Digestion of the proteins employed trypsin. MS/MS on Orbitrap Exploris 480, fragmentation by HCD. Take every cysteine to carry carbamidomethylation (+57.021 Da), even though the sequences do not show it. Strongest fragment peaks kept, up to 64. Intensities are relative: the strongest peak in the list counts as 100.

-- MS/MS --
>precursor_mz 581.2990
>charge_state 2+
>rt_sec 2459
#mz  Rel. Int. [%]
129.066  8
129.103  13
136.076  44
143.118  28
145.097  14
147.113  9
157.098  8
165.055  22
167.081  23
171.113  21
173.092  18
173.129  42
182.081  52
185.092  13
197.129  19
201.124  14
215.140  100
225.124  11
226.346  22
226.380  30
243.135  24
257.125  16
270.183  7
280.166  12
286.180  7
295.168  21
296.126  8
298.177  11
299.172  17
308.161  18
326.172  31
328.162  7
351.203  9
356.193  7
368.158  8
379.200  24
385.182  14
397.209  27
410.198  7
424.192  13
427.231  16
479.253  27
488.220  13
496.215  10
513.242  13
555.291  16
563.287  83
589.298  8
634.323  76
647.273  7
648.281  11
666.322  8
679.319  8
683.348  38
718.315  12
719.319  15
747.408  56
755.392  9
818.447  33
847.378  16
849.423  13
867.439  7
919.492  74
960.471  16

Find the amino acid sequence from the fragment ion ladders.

The 2+ precursor at m/z 581.2990 corresponds to a neutral mass of 1160.583 Da.

Reading from the C-terminal end, the y series starts at water plus a proton (19.018):
y1 182.081: +163.063 = Y
y2 295.168: +113.087 = L/I
y4 479.253: +184.085 = perhaps P + S (order unknown)
Spacing between the final y ion and MH+: 682.34 = an unassigned stretch

b series from the N-terminal end, starting value H+ (1.007):
b2 171.113: +170.106 = perhaps A + V, or G + L/I (order unknown)
b3 299.172: +128.059 = Q
b4 356.193: +57.021 = G
b5 427.231: +71.038 = A
b6 555.291: +128.060 = Q
b7 683.348: +128.057 = Q
b9 867.439: +184.091 = perhaps P + S (order unknown)
Remainder from the last b ion to MH+ minus water: 276.14 = perhaps L/I + Y (order unknown)

The steps fix [170.106]QGAQQ[184.091]LY, where a mass stands for residues that they leave open. Leu and Ile weigh the same, so both are written L.

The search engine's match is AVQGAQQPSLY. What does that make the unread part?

AV accounts for the 170.106 gap (calc. 170.106).
PS accounts for the 184.091 gap (calc. 184.085).
Calculated mass 1160.583 Da; observed 1160.583 Da.

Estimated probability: 99%
Ions assigned:
ion	m/z
Y immonium	136.076
a2	143.118
b2	171.113
y1	182.081
internal QGA	257.125
internal PSL-H2O	280.166
y2	295.168
internal PSL	298.177
b3	299.172
internal AQQ	328.162
b4	356.193
internal QGAQ	385.182
b5-NH3	410.198
b5	427.231
y4	479.253
b6	555.291
y5-H2O	589.298
b7-NH3	666.322
b7	683.348
b9-H2O	849.423
b9	867.439